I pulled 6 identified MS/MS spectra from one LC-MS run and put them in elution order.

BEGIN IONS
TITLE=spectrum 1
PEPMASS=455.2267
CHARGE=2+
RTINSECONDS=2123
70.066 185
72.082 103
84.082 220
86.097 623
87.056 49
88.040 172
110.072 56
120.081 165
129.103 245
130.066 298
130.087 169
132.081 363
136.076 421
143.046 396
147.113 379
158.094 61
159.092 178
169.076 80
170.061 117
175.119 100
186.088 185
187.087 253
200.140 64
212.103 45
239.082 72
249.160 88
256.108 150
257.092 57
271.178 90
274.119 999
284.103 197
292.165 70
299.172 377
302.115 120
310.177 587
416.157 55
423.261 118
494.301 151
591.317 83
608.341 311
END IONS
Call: DWNALYK [99%]
Peak labels: a2 at 274.119; imm(L/I) at 86.097; y2 at 310.177; imm(Y) at 136.076; y1 at 147.113; int(NAL) at 299.172; y5 at 608.341; y1-H2O at 129.103; imm(K-NH3) at 84.082; b2-H2O at 284.103; int(NA) at 186.088; imm(W) at 159.092; a1 at 88.040; y1-NH3 at 130.087; y4 at 494.301; b2 at 302.115; y3 at 423.261; y5-NH3 at 591.317; y2-H2O at 292.165; int(NA-CO) at 158.094; b3 at 416.157; imm(N) at 87.056

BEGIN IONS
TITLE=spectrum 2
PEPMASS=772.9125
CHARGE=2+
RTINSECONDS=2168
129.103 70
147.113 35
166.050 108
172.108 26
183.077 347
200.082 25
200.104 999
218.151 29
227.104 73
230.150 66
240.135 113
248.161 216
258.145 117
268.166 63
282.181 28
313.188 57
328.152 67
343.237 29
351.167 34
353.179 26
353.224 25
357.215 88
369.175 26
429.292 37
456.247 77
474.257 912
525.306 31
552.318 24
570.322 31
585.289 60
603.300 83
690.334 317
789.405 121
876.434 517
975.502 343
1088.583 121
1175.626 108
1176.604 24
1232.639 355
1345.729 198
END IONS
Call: AQIGSLVSVSEPETK [99%]
Peak labels: b2 at 200.104; y4 at 474.257; y8 at 876.434; y12 at 1232.639; b2-NH3 at 183.077; y9 at 975.502; y6 at 690.334; y2 at 248.161; y13 at 1345.729; y7 at 789.405; y10 at 1088.583; int(IGS) at 258.145; int(IGS-H2O) at 240.135; y11 at 1175.626; int(GSLV) at 357.215; y5 at 603.300; y4-H2O at 456.247; int(EP) at 227.104; y1-H2O at 129.103; int(PET) at 328.152; y2-H2O at 230.150; y5-H2O at 585.289; b3 at 313.188; y1 at 147.113; b6 at 570.322; b4-NH3 at 353.179; a2 at 172.108; b6-H2O at 552.318

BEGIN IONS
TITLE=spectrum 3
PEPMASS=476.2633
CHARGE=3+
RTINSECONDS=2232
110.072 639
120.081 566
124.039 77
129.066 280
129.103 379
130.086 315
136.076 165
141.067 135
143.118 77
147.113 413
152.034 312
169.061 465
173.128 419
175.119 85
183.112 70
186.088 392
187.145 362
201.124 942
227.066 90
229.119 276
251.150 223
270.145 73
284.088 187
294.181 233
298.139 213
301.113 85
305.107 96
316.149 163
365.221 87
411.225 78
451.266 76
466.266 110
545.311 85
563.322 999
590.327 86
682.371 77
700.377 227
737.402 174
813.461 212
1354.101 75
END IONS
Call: GQDLSILHPTAFK [99%]
Peak labels: y5 at 563.322; int(LS) at 201.124; imm(H) at 110.072; imm(F) at 120.081; b2-NH3 at 169.061; int(LS-CO) at 173.128; y1 at 147.113; b2 at 186.088; y1-H2O at 129.103; y1-NH3 at 130.086; int(DL) at 229.119; y2 at 294.181; y6 at 700.377; int(LH) at 251.150; int(DLS-H2O) at 298.139; y7 at 813.461; b3-NH3 at 284.088; int(DLS) at 316.149; y4 at 466.266; y3 at 365.221; y5-H2O at 545.311; b3 at 301.113; y6-H2O at 682.371; int(SILH) at 451.266; int(PTA) at 270.145; y3(2+) at 183.112

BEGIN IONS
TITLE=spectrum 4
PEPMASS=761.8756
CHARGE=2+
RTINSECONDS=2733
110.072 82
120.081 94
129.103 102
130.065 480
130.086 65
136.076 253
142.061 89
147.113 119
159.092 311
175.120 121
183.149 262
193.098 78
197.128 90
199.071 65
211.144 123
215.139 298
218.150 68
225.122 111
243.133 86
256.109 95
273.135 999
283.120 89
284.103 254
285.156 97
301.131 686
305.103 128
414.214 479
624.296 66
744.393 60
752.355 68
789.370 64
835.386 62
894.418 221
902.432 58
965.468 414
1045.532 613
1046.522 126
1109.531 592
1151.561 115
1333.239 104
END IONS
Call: NWLPIM[Oxidation]QNYEAK [99%]
Peak labels: a2 at 273.135; b2 at 301.131; y9-CH4SO at 1045.532; y9 at 1109.531; b3 at 414.214; imm(W) at 159.092; int(LP-CO) at 183.149; b2-NH3 at 284.103; imm(Y) at 136.076; int(LP) at 211.144; y1 at 147.113; y1-H2O at 129.103; b2-H2O at 283.120; y6 at 752.355; y2 at 218.150; y5 at 624.296; y1-NH3 at 130.086

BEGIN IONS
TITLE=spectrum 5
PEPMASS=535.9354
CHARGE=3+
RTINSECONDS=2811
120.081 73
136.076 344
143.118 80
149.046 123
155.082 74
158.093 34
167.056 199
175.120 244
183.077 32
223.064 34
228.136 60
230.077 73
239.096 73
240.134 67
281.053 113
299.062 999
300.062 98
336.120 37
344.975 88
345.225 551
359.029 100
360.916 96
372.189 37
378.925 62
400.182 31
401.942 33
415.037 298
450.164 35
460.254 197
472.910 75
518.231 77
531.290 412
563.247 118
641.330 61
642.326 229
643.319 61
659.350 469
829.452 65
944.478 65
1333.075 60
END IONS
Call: YGDGGLVDGIQADGLR [99%]
Peak labels: y3 at 345.225; y6 at 659.350; y5 at 531.290; imm(Y) at 136.076; y1 at 175.120; y6-NH3 at 642.326; y4 at 460.254; b6 at 563.247; int(GDG) at 230.077; y8 at 829.452; y9 at 944.478; int(GGL) at 228.136; b3 at 336.120; b5 at 450.164; y1-NH3 at 158.093

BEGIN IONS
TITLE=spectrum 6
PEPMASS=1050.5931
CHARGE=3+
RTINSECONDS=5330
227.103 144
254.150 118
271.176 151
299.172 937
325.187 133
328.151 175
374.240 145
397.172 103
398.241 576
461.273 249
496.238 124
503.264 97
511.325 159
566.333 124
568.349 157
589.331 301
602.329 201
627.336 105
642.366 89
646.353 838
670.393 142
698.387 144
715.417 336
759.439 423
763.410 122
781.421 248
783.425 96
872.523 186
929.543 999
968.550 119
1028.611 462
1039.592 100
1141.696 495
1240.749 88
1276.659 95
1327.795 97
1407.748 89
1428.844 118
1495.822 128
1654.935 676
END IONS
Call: NAIVIGFPGVALGASQPETSVLVGLLGGASNIK [99%]
Peak labels: y10 at 929.543; b3 at 299.172; y7 at 646.353; y17 at 1654.935; b4 at 398.241; y12 at 1141.696; y11 at 1028.611; y8 at 759.439; b7 at 715.417; y6 at 589.331; y4 at 461.273; y9 at 872.523; int(PET) at 328.151; b5 at 511.325; b6 at 568.349; a3 at 271.176; y3 at 374.240; int(PE) at 227.103; b7-NH3 at 698.387; int(PGVA) at 325.187; b16 at 1495.822; b10 at 968.550; int(PGV) at 254.150; y15 at 1428.844; int(PETSVL) at 627.336; b11 at 1039.592; y14 at 1327.795

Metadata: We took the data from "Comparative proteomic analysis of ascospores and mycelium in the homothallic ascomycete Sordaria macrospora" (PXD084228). This one is from Sordaria macrospora. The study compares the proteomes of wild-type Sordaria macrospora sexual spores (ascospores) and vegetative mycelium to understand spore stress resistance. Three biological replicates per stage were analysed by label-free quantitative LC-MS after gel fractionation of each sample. Experimental condition: genotype: wild type; medium: SWG medium. The digestion used trypsin. The instrument was Q Exactive HF, and the fragmentation method was HCD.